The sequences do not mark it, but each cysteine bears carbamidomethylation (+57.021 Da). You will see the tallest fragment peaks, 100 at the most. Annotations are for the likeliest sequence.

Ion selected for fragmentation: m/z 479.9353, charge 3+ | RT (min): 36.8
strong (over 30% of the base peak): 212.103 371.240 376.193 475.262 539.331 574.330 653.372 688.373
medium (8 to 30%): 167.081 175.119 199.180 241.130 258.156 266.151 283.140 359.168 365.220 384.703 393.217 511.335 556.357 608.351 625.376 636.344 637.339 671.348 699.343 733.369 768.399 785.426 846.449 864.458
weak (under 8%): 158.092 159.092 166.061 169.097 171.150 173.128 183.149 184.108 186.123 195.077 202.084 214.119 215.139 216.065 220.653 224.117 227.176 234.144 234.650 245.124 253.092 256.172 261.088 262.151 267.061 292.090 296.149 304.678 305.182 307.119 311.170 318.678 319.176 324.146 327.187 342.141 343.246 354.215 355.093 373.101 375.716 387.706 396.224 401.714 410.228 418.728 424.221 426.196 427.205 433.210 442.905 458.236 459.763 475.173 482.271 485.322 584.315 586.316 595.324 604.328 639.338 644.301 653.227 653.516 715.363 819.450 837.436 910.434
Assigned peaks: 175.119 y1 +R, 262.151 y2 +S, 376.193 y3 +N, 475.262 y4 +V, 574.330 y5 +V, 688.373 y6 +N, 785.426 y7 +P, 393.217 y7^2, 258.156 b2 +TR, 371.240 b3 +L, 186.123 b3^2, 234.650 b4^2 +P, 539.331 b5 +A, 653.372 b6 +N, 327.187 b6^2, 375.716 b7^2 +P, 482.271 b9^2 +NV, 158.092 y1-NH3, 245.124 y2-NH3, 359.168 y3-NH3, 458.236 y4-NH3, 671.348 y6-NH3, 768.399 y7-NH3, 384.703 y7-NH3^2, 241.130 b2-NH3, 354.215 b3-NH3, 636.344 b6-NH3, 318.678 b6-NH3^2, 846.449 b8-H2O, 424.221 b8-NH3^2, 343.246 a3, 511.335 a5, 625.376 a6, 169.097 PA internal, 184.108 NP-CO internal, 202.084 NS internal, 212.103 NP internal, 214.119 NV internal, 283.140 PAN internal, 311.170 PNV internal, 396.224 LPAN internal
Leading candidate: TRLPANPNVVNSR - confident
Elemental formula: C60H104N22O19; Mass error: -0.5 ppm; Backbone bonds with an ion: 11 of 12; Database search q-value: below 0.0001; Source protein: Thioesterase domain-containing protein (Rmet_0167, Q1LS23); Residues: 41-53; Organism: Cupriavidus metallidurans; Observed mass: 1436.784 Da

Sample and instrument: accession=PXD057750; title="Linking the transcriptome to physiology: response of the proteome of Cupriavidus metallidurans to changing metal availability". The sample was sourced from Cupriavidus metallidurans CH34. Conditions of this sample: medium: Tris-buffered mineral salt medium with sodium gluconate. The protein sample was treated with trypsin for digestion. Instrument and fragmentation method: Orbitrap Exploris 480, HCD.